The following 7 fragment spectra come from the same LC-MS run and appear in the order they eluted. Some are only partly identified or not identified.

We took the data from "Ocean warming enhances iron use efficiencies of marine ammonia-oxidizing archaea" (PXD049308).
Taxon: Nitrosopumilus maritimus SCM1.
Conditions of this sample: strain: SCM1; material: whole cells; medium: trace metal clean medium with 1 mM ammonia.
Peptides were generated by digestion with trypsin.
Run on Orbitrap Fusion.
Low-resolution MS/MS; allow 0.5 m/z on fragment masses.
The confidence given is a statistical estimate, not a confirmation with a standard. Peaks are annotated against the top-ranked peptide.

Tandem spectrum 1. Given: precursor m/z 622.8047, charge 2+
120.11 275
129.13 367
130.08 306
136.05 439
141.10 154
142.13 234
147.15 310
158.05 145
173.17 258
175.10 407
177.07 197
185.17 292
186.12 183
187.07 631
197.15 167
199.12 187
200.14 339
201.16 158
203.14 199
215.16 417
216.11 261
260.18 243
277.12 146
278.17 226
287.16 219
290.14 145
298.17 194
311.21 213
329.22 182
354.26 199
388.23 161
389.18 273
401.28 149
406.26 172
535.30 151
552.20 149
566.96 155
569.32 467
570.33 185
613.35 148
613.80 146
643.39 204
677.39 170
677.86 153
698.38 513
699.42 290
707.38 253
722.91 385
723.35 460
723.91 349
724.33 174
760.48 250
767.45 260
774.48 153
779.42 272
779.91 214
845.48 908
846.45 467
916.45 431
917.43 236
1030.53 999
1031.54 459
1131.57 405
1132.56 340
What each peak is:
147.15: y1
278.17: y2
406.26: y3
569.32: y4
698.38: y5
845.48: y6
916.45: y7
1030.53: y8
1131.57: y9
215.16: b2
329.22: b3
129.13: y1-H2O
260.18: y2-H2O
388.23: y3-H2O
389.18: y3-NH3
197.15: b2-H2O
311.21: b3-H2O
187.07: a2
613.80: prec-H2O 2+
120.11: Imm-F
136.05: Imm-Y
570.33: y4 iso1
699.42: y5 iso1
846.45: y6 iso1
917.43: y7 iso1
1031.54: y8 iso1
1132.56: y9 iso1
Best match: ITNAFEYQMK
Match probability: 0.99
Error: +3.3 ppm
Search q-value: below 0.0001
Observed mass: 1243.595 Da

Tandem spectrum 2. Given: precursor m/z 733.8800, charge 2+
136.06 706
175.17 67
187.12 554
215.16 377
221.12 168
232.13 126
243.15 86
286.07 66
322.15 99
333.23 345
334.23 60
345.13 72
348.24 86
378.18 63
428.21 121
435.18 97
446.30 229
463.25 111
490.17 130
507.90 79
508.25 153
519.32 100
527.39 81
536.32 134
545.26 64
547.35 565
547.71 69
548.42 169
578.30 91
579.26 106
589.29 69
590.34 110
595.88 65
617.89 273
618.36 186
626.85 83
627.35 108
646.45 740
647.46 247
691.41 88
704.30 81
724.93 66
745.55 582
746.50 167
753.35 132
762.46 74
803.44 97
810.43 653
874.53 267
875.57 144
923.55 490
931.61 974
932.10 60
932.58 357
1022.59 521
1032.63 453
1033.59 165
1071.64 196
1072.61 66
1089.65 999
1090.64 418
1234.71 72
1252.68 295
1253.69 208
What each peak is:
175.17: y1
232.13: y2
333.23: y3
446.30: y4
547.35: y5
646.45: y6
745.55: y7
874.53: y8
931.61: y9
1032.63: y10
1089.65: y11
545.26: y11 2+
1252.68: y12
626.85: y12 2+
215.16: b2
378.18: b3
435.18: b4
536.32: b5
507.90: y10-H2O 2+
1071.64: y11-H2O
1234.71: y12-H2O
617.89: y12-H2O 2+
704.30: b7-H2O
803.44: b8-H2O
187.12: a2
508.25: a5
724.93: prec-H2O 2+
136.06: Imm-Y
647.46: y6 iso1
746.50: y7 iso1
875.57: y8 iso1
1033.59: y10 iso1
1090.64: y11 iso1
1253.69: y12 iso1
Best match: DVYGTGEVVTITGR
Match probability: 0.99
Error: +2.8 ppm
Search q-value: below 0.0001
Observed mass: 1465.745 Da

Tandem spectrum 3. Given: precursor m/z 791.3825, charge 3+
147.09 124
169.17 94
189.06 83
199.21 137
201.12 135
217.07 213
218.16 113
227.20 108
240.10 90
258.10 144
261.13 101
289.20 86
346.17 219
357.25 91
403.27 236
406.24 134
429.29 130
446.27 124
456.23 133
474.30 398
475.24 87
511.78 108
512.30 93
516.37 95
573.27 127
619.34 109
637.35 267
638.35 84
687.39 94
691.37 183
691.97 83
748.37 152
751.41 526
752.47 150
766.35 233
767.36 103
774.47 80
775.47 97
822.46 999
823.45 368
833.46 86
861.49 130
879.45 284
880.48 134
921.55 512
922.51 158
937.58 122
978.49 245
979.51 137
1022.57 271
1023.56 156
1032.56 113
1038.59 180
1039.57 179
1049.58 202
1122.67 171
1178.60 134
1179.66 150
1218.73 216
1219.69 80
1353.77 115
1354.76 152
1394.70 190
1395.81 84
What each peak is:
147.09: y1
218.16: y2
289.20: y3
403.27: y4
751.41: y7
822.46: y8
921.55: y9
1049.58: y10
1178.60: y11
1394.70: y13
217.07: b2
766.35: b7
879.45: b8
978.49: b9
201.12: y2-NH3
1032.56: y10-NH3
199.21: b2-H2O
748.37: b7-H2O
861.49: b8-H2O
189.06: a2
446.27: a5
456.23: b5-H2O or y5-H2O
474.30: y5 or b5
619.34: b6-H2O or y6-H2O
637.35: y6 or b6
752.47: y7 iso1
767.36: b7 iso1
823.45: y8 iso1
880.48: b8 iso1
922.51: y9 iso1
979.51: b9 iso1
1395.81: y13 iso1
Best match: TDSGLYEIVSEEQVANYANAAK
Match probability: 0.99
Error: +3.3 ppm
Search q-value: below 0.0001
Observed mass: 2371.126 Da

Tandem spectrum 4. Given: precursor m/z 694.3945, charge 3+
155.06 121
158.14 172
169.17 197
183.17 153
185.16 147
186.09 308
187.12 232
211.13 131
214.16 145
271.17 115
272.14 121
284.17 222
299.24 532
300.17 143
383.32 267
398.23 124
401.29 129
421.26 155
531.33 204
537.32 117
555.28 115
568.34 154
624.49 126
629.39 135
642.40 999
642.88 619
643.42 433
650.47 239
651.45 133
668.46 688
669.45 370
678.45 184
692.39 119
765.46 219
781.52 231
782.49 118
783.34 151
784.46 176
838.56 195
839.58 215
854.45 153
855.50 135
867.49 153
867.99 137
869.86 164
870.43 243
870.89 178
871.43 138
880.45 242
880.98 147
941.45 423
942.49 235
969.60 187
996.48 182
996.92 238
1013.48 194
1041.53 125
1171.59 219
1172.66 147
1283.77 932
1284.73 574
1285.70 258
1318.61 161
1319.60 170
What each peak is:
1283.77: y11
642.40: y11 2+
186.09: b2
299.24: b3
398.23: b4
783.34: b15 2+
169.17: b2-NH3
781.52: b8-NH3
158.14: a2
271.17: a3
782.49: b8-NH3 iso1
1284.73: y11 iso1
Best match: NALVVTTVPPELSDKWLAK
Match probability: 0.90
Error: +2.3 ppm
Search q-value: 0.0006
Observed mass: 2080.162 Da

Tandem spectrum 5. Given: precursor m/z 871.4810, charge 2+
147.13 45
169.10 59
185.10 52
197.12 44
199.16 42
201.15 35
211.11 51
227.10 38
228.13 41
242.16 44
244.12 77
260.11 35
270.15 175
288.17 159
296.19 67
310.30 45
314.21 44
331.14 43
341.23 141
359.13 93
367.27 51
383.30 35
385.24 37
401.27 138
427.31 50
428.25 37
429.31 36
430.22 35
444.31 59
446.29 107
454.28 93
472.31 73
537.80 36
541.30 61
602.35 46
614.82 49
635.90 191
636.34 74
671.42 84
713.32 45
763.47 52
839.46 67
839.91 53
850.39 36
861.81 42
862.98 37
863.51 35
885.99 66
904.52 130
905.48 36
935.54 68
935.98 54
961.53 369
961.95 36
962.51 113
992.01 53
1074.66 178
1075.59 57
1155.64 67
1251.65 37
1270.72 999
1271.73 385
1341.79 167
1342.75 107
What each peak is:
904.52: y8
961.53: y9
1074.66: y10
537.80: y10 2+
1270.72: y12
635.90: y12 2+
1341.79: y13
671.42: y13 2+
288.17: b3
401.27: b4
472.31: b5
935.54: b10
1155.64: y11-H2O
270.15: b3-H2O
383.30: b4-H2O
454.28: b5-H2O
763.47: b8-H2O
147.13: a2
260.11: a3
444.31: a5
541.30: a6
905.48: y8 iso1
1075.59: y10 iso1
1271.73: y12 iso1
1342.75: y13 iso1
Best match: SSIIAPVIGPEGEFIGR
Match probability: 0.90
Error: +3.7 ppm
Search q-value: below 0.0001
Observed mass: 1740.947 Da

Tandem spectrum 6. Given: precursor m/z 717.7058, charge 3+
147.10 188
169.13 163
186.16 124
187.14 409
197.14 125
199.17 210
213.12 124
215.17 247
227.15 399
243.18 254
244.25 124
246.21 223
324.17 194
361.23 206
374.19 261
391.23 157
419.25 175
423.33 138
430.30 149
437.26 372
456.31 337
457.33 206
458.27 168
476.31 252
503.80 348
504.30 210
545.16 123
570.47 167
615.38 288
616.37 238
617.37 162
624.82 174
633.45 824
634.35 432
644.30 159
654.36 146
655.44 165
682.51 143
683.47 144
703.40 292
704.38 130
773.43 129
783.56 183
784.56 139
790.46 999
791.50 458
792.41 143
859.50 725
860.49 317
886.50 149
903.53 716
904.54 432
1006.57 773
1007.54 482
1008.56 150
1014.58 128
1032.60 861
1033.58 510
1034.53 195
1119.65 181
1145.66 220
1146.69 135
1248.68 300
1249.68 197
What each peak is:
147.10: y1
246.21: y2
361.23: y3
476.31: y4
703.40: y6
790.46: y7
903.53: y8
1032.60: y9
1145.66: y10
324.17: b3
437.26: b4
633.45: b6
859.50: b8
430.30: b8 2+
1006.57: b9
503.80: b9 2+
1119.65: b10
1248.68: b11
624.82: b11 2+
886.50: y8-NH3
1014.58: y9-H2O
419.25: b4-H2O
615.38: b6-H2O
634.35: b6 iso1
704.38: y6 iso1
791.50: y7 iso1
860.49: b8 iso1
904.54: y8 iso1
1007.54: b9 iso1
1033.58: y9 iso1
1146.69: y10 iso1
1249.68: b11 iso1
Best match: EHGIPVPEFIEISNIDDVK
Match probability: 0.99
Error: +2.8 ppm
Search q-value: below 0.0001
Observed mass: 2150.096 Da

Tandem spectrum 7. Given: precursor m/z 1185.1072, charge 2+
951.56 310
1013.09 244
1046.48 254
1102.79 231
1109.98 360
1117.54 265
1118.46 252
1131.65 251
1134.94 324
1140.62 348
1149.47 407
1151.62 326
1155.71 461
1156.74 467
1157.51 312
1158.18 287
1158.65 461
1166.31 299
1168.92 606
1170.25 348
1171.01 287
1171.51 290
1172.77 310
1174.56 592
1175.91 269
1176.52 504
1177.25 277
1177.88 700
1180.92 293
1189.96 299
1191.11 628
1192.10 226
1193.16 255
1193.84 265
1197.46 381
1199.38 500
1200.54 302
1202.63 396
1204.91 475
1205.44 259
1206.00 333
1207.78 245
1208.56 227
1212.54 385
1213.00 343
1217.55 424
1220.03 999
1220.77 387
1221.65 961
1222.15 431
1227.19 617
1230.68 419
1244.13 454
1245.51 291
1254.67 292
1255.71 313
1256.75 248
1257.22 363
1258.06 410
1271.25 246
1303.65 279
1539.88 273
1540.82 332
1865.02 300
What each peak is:
951.56: y9
1155.71: y11
1254.67: y12
1539.88: y15
1102.79: y22-H2O 2+
1176.52: prec-H2O 2+
Best match: FEAGTPNIADVVGFGAAIDYLTK
Match probability: 0.60
Observed mass: 2368.200 Da